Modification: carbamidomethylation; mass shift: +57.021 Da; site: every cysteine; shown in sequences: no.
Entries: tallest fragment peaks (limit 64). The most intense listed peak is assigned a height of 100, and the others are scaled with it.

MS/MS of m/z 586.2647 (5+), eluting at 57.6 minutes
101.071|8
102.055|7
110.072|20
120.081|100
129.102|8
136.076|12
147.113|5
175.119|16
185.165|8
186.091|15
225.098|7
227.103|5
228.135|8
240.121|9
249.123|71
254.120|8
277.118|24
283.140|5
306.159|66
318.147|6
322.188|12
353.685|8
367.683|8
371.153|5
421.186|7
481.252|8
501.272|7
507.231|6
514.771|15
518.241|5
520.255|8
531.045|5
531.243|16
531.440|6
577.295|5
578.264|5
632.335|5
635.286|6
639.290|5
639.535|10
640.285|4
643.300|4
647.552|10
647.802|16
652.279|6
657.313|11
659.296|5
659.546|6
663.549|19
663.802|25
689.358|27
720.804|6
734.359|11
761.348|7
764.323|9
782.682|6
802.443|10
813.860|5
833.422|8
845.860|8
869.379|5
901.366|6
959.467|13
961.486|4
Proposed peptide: FEPGQSHAGVVQYSHNQM(+15.99)QEHVDMR
Confidence in the match: 0.90
Could also be: n/a
PTMs: oxidation on M18
Molecular formula: C123H183N39O41S2
Calculated monoisotopic mass: 2926.2875 Da
Precursor mass error: -0.1 ppm
Share of listed intensity explained: 56%
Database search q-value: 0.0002
Protein: Collagen alpha-1(VI) chain (Col6a1, Q04857)
Measured neutral mass: 2926.287 Da
Stretches of unproven order: F1-E2, P3-S6, H7-Q12, N16-E20
Annotated peaks: {"y1": 175.119, "y2": 306.159, "y3": 421.186, "y4": 520.255, "y5": 657.313, "y10^2+": 652.279, "y11^2+": 720.804, "y12^2+": 764.323, "y13^2+": 845.860, "y19^3+": 761.348, "y23^5+": 531.045, "b2": 277.118, "y5-NH3": 640.285, "y13-CH4SO^2+": 813.860, "y14-NH3^2+": 901.366, "a2": 249.123, "internal-SH": 225.098, "internal-EP": 227.103, "internal-VQ": 228.135, "internal-PGQ": 283.140, "internal-PGQSH": 507.231, "internal-PGQSHA": 578.264, "imm Q": 101.071, "imm E": 102.055, "imm H": 110.072, "imm F": 120.081, "imm Y": 136.076}

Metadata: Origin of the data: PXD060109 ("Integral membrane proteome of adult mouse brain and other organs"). Sample from Mus musculus. Sample details: genotype: wild type; material: skeletal muscle; extract: integral membrane fraction (carbonate-extracted); time: adult. Digested with trypsin.